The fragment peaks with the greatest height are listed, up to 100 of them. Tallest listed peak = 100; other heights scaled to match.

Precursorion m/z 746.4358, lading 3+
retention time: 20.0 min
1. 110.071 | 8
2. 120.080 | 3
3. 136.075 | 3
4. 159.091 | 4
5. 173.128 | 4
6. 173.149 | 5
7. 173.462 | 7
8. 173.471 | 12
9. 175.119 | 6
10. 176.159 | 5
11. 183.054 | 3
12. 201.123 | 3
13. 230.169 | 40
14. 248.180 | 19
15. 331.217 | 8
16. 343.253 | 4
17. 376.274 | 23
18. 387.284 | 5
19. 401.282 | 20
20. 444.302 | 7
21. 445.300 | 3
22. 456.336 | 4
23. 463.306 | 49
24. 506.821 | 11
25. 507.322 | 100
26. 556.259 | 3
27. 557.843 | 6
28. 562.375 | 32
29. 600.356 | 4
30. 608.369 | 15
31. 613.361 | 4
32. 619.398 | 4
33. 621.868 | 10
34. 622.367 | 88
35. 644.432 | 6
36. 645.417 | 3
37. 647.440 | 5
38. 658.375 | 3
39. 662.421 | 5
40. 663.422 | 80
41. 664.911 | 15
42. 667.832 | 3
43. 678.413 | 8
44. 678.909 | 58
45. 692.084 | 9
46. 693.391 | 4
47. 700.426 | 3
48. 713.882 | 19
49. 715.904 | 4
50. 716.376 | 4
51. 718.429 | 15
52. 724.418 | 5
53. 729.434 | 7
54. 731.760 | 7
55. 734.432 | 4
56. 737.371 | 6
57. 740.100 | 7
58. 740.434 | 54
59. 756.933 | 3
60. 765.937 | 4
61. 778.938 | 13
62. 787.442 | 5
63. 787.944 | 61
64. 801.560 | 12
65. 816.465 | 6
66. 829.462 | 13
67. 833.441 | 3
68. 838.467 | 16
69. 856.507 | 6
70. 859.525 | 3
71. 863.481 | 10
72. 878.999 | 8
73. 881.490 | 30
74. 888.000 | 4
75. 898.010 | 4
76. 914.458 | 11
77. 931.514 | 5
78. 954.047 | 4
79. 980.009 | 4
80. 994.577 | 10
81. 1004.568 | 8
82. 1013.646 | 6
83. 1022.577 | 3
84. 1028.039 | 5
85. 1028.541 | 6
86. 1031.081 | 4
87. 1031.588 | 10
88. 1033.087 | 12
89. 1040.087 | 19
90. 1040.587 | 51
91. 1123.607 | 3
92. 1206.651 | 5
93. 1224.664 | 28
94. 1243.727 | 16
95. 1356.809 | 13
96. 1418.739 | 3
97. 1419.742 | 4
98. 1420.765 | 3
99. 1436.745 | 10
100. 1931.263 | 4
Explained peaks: 507.322 b5²⁺ | 622.367 b7²⁺ | 663.422 y4 | 787.944 b9²⁺ | 678.909 b8²⁺ | 740.434 precursor-H2O³⁺ | 463.306 y2 | 230.169 cleaved tag | 562.375 y3 | 881.490 y5 | 1224.664 y8 | 376.274 y1 | 401.282 b3²⁺ | 838.467 b10²⁺ | 1243.727 b7 | 778.938 b9-H2O²⁺ | 829.462 b10-H2O²⁺ | 1356.809 b8 | 801.560 b3 | 1436.745 y10 | 863.481 y5-H2O | 994.577 y6 | 878.999 b11-H2O²⁺ | 331.217 b1 | 444.302 b2 | 557.843 b6²⁺ | 1013.646 b5 | 931.514 b12²⁺ | 1206.651 y8-H2O | 888.000 b11²⁺ | 159.091 imm. W | 954.047 y12²⁺ | 173.128 int TV-CO | 1419.742 y10-H2O isotope | 613.361 b7-H2O²⁺ | 645.417 y4-H2O | 1123.607 y7 | 1418.739 y10-H2O | 556.259 int PDTEI | 445.300 y2-H2O | 201.123 int TV
ID: [TMT6plex]-TLK[TMT6plex]PDTEIW[Dioxidation]TVSK[TMT6plex]
How sure: 90%
Mods: a TMT 6/10/11-plex tag on the N-terminus, a TMT 6/10/11-plex tag on K3, dioxidation on W9 and a TMT 6/10/11-plex tag on K13 | Precursor error: -3.0 ppm | Intensity explained: 66% | Bond coverage: 11 of 12 | From protein: Carbon-sulfur lyase-like protein (CTHT_0051380, G0SDD3) | Position in protein: 107-119 | Taxon: Chaetomium thermophilum

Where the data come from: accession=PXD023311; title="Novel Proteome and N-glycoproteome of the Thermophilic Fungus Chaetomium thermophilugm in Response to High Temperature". Taxon: Thermochaetoides thermophila. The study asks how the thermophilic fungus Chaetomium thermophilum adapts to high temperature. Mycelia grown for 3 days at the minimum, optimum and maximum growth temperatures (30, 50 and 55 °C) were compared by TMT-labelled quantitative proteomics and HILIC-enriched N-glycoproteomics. Conditions of this sample: strain: CGMCC 3.17990; material: mycelium; medium: CCM medium; time: 3 days growth; temperature: 30, 50 and 55 °C mixed in one TMT set; fraction: 10. Proteins were subjected to digestion with trypsin. Which instrument and fragmentation? Q Exactive Plus and HCD.